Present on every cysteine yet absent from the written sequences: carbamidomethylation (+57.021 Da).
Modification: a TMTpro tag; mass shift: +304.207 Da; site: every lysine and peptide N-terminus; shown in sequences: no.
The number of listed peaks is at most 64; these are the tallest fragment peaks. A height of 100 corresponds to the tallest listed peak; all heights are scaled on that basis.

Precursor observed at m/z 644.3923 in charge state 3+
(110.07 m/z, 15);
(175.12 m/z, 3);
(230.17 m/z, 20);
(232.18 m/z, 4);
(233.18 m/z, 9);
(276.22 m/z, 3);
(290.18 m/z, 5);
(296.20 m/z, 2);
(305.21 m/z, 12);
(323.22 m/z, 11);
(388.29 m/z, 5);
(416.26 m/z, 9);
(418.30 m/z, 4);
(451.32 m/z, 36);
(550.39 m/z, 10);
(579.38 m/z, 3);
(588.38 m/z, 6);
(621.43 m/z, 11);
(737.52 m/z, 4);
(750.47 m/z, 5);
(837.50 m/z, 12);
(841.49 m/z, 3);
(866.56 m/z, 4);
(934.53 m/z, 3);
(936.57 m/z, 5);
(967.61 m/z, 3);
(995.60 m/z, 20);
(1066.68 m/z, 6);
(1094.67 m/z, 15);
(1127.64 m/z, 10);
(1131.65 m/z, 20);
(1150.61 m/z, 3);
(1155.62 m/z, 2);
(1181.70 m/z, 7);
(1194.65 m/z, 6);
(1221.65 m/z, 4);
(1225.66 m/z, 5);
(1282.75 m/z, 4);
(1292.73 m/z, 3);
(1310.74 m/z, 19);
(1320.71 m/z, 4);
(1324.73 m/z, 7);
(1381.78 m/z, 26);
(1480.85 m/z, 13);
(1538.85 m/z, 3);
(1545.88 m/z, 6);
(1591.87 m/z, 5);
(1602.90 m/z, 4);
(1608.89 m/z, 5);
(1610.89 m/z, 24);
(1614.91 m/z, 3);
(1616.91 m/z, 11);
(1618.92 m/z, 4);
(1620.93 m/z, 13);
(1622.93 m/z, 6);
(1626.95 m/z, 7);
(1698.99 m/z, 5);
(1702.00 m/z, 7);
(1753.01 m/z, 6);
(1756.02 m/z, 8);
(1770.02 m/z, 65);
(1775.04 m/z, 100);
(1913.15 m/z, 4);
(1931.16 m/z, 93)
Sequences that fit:
  KEEVSEAVK (0.99)
Modifications: only the fixed ones; Molecular formula: C67[13C]21H150N14[15N]6O26; Monoisotopic mass: 1930.1557 Da; Share of listed intensity explained: 41%; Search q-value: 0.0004; Species: Python bivittatus; Order not fixed by the main ion series: none
Assigned peaks:
- 451.32: y1
- 550.39: y2
- 621.43: y3
- 750.47: y4
- 837.50: y5
- 936.57: y6
- 1194.65: y8
- 737.52: b1
- 866.56: b2
- 995.60: b3
- 1094.67: b4
- 1181.70: b5
- 1310.74: b6
- 1381.78: b7
- 1480.85: b8
- 1292.73: b6-H2O
- 967.61: a3
- 1066.68: a4
- 1282.75: a6
- 1931.16: prec
- 305.21: whole tag

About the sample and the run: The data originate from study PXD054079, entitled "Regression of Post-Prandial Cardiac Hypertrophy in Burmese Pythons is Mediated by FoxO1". Species: Python bivittatus. Sample conditions: material: heart ventricle tissue; mixed: pooled feeding timepoints (TMT multiplex). Proteolysis was carried out with trypsin. Acquisition was done on Q Exactive HF-X. Where isotope peaks gave a fragment's charge, it was converted to its singly charged m/z.